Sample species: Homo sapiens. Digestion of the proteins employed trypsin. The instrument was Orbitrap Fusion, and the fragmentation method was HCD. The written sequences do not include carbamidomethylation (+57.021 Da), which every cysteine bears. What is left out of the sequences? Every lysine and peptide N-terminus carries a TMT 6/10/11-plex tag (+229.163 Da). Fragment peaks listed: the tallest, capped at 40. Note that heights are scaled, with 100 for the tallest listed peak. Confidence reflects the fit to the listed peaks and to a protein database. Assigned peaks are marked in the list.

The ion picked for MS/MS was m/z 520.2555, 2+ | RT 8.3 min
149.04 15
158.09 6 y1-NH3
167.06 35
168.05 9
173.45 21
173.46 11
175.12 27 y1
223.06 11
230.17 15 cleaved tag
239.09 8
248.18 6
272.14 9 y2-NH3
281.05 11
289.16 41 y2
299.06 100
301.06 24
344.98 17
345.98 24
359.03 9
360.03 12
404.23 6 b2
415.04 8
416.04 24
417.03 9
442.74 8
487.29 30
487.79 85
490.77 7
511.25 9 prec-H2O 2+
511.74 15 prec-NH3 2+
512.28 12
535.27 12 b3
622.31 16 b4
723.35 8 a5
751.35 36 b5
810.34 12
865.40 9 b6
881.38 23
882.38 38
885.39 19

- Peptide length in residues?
  7 residues.

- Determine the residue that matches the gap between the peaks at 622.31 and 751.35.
  They sit 129.04 apart, and that matches glutamate (E) (residue mass 129.04).

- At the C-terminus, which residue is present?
  R, that is, arginine.

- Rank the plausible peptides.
  SSMSENR
Reliability: 0.99

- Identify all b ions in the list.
  b2, b3, b4, b5 and b6.